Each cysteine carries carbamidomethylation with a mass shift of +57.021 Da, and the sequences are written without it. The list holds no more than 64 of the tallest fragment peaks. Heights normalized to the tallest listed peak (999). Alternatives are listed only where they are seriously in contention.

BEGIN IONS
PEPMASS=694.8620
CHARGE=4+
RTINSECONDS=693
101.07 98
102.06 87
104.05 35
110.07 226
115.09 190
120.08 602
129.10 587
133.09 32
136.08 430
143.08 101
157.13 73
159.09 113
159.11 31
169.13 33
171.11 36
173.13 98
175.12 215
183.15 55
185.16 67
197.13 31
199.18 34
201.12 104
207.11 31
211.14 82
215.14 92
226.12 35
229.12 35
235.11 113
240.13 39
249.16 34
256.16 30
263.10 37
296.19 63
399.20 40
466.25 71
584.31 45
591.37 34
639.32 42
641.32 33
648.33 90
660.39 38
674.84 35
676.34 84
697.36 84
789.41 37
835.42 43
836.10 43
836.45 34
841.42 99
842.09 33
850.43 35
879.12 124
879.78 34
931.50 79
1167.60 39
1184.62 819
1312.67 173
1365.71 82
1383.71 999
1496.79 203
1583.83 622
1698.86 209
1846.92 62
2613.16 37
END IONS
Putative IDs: {"AAIFREKDFDSLAQPSFFDRFIR": 0.99}
Modifications: none
Molecular formula: C129H190N34O35
Calculated mass: 2775.4133 Da
Error: +2.0 ppm
Share of listed intensity explained: 66%
Backbone bonds with an ion: 11 of 22
From protein: Collagen alpha-2(VI) chain (Col6a2, Q02788)
Precursor neutral mass: 2775.419 Da
Order taken from the database: F4-D8, P15-D19, R20-I22
Marked peaks: {"1383.71": "y11", "1184.62": "y9", "1583.83": "y13", "120.08": "imm F", "175.12": "y1", "1698.86": "y14", "1496.79": "y12", "115.09": "a2", "1312.67": "y10", "235.11": "internal SF", "201.12": "internal SL", "143.08": "b2", "841.42": "y14-17^2+", "173.13": "internal SL-28", "101.07": "imm Q", "648.33": "y10-17^2+", "102.06": "imm E", "697.36": "b12^2+", "1365.71": "y11-18", "931.50": "b8", "466.25": "b8^2+", "296.19": "y4^2+", "584.31": "y9-17^2+", "1167.60": "y9-17", "263.10": "internal DF", "226.12": "internal QP", "836.45": "y6-17", "591.37": "y4", "207.11": "internal SF-28", "256.16": "b3"}

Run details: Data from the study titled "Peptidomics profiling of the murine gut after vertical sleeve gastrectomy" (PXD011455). The sample was taken from Mus musculus. The sample: extract: 80% acetonitrile supernatant, HLB solid phase extraction, reduced and alkylated peptides. Digestion enzyme: none used. Note that the instrument was Q Exactive.